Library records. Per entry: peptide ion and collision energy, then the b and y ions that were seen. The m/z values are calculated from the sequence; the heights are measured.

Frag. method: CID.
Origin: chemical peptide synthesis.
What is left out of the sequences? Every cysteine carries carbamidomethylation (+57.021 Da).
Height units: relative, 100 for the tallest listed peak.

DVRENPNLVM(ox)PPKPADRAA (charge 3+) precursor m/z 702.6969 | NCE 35
317.193	11	y3
413.233	11	y8 2+
461.759	74	y9 2+
469.738	22	b8 2+
503.257	22	y5
519.272	11	b9 2+
535.277	26	y10 2+
584.811	11	y11 2+
592.790	11	b10 2+
600.310	52	y6
614.289	19	b5
641.353	4	y12 2+
728.405	7	y7
746.901	11	y14 2+
825.458	44	y8
837.935	4	b15 2+
868.443	4	y16 2+
895.449	19	b16 2+
922.510	100	y9
938.469	30	b8
1037.537	30	b9
1069.546	22	y10
1184.573	26	b10

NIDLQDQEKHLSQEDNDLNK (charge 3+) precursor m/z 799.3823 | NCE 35
228.134	3	b2
261.156	4	y2
343.161	17	b3
374.240	12	y3
456.245	8	b4
488.223	2	y8 2+
489.267	5	y4
531.739	2	y9 2+
584.304	6	b5
588.281	2	y10 2+
603.310	17	y5
611.297	10	b10 2+
656.810	16	y11 2+
667.839	23	b11 2+
699.331	7	b6
711.355	12	b12 2+
718.337	12	y6
720.857	19	y12 2+
775.384	8	b13 2+
785.379	7	y13 2+
827.389	3	b7
839.905	4	b14 2+
847.379	8	y7
849.408	12	y14 2+
897.419	17	b15 2+
906.922	26	y15 2+
954.440	6	b16 2+
956.432	5	b8
970.951	5	y16 2+
975.438	7	y8
1011.954	32	b17 2+
1027.493	40	y17 2+
1062.470	43	y9
1068.496	9	b18 2+
1085.006	100	y18 2+
1125.517	18	b19 2+
1141.548	2	y19 2+
1175.554	9	y10
1312.613	5	y11
1334.670	1	b11

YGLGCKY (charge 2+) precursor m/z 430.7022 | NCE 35
182.081	20	y1
221.092	52	b2
310.176	7	y2
320.660	18	y5 2+
334.176	16	b3
340.165	4	b6 2+
349.171	2	y6 2+
391.198	4	b4
470.207	12	y3
527.228	100	y4
551.228	6	b5
640.312	65	y5
679.323	28	b6
697.334	49	y6

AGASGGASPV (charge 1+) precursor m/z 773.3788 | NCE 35
302.171	3	y3
344.156	3	b5
401.178	5	b6
472.215	17	b7
487.251	11	y6
559.247	100	b8
574.283	9	y7
645.320	5	y8
656.300	5	b9

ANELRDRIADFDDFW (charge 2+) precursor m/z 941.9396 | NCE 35
428.214	2	b4
520.286	2	b9 2+
577.799	50	b10 2+
584.315	2	b5
651.333	2	b11 2+
699.342	15	b6
708.847	50	b12 2+
729.288	2	y5
766.360	100	b13 2+
784.878	10	y12 2+
839.895	6	b14 2+
849.400	4	y13 2+
855.443	1	b7
1154.591	6	b10
1184.537	10	y9
1299.564	1	y10

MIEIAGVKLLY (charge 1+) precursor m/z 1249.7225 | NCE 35
374.174	2	b3
487.258	4	b4
536.344	9	y4
558.296	3	b5
615.317	8	b6
635.413	2	y5
692.434	4	y6
714.385	27	b7
763.471	4	y7
842.480	4	b8
876.555	2	y8
955.565	62	b9
1005.598	4	y9
1068.649	100	b10

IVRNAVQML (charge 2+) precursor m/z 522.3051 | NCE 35
213.160	2	b2
263.142	29	y2
369.261	6	b3
391.201	35	y3
456.758	100	b8 2+
465.763	5	y8 2+
483.304	4	b4
490.269	9	y4
554.341	4	b5
653.409	29	b6
675.349	3	y6
781.468	52	b7
831.451	6	y7
912.508	5	b8

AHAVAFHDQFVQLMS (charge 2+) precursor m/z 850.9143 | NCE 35
478.233	2	y4
562.767	2	b10 2+
597.314	1	b6
612.301	5	b11 2+
676.331	41	b12 2+
724.370	3	y6
732.873	100	b13 2+
734.373	4	b7
746.866	19	y13 2+
798.393	62	b14 2+
815.396	1	y14 2+
977.459	3	b9
1124.527	4	b10
1223.596	13	b11
1351.654	4	b12

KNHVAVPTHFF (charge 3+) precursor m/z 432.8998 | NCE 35
166.086	4	y1
240.140	3	b4 2+
276.134	21	y4 2+
313.155	5	y2
325.193	100	b6 2+
374.195	6	y6 2+
380.204	6	b3
450.214	2	y3
479.272	5	b4
492.772	13	b9 2+
550.310	14	b5
551.261	6	y4
566.307	14	b10 2+
584.799	1	y10 2+
648.314	51	y5
649.378	31	b6
747.382	7	y6
818.420	3	y7

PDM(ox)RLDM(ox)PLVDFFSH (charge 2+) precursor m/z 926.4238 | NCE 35
390.177	5	y3
516.224	2	b4
537.246	23	y4
551.257	3	b9 2+
600.791	1	b10 2+
629.308	3	b5
652.273	24	y5
658.305	2	b11 2+
731.839	4	b12 2+
744.334	33	b6
751.341	11	y6
805.373	1	b13 2+
820.384	100	y13 2+
848.889	9	b14 2+
864.425	6	y7
877.897	4	y14 2+
891.370	13	b7
961.478	17	y8
988.423	5	b8
1101.507	7	b9
1108.513	24	y9
1200.575	22	b10
1223.540	1	y10
1315.602	31	b11
1462.671	7	b12
1609.739	10	b13
1696.771	7	b14

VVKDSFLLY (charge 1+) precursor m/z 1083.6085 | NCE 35
442.266	5	b4
529.298	2	b5
555.318	3	y4
642.350	1	y5
676.366	10	b6
789.451	28	b7
885.472	12	y7
902.535	100	b8